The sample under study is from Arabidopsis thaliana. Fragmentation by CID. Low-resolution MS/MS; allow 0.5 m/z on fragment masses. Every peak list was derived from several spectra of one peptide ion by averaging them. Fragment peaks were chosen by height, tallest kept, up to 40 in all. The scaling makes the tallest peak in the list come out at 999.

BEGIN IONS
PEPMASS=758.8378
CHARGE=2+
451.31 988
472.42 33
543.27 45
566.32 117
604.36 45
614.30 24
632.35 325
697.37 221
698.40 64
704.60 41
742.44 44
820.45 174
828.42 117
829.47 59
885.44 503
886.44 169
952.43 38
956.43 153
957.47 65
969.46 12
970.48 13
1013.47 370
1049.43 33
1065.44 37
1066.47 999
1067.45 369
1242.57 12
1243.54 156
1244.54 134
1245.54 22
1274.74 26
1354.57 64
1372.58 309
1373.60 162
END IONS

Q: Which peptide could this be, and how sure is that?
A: (itraq4)-EETGAGMMDC(cam)K(itraq4), 0.99

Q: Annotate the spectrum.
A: 451.31: y(2), 543.27: b(4)-H2O, 566.32: y(3), 604.36: a(5), 614.30: b(5)-H2O, 632.35: b(5), 697.37: y(4), 698.40: y(4) M+1, 820.45: b(7), 828.42: y(5), 829.47: y(5) M+1, 885.44: y(6), 886.44: y(6) M+1, 956.43: y(7), 957.47: y(7) M+1, 1013.47: y(8), 1049.43: b(9)-NH3, 1066.47: b(9), 1067.45: b(9) M+1, 1243.54: y(10), 1244.54: y(10) M+1

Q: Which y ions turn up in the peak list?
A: y2, y3, y4, y5, y6, y7, y8 and y10.

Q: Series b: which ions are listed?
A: b5, b7 and b9.

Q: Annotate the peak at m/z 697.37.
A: The ion y(4) accounts for m/z 697.37: the last 4 residues (MDCK), charge 1+.

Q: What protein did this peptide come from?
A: Polyprotein of EF-Ts, chloroplastic (PETs, Q9SZD6), residues 529 to 539.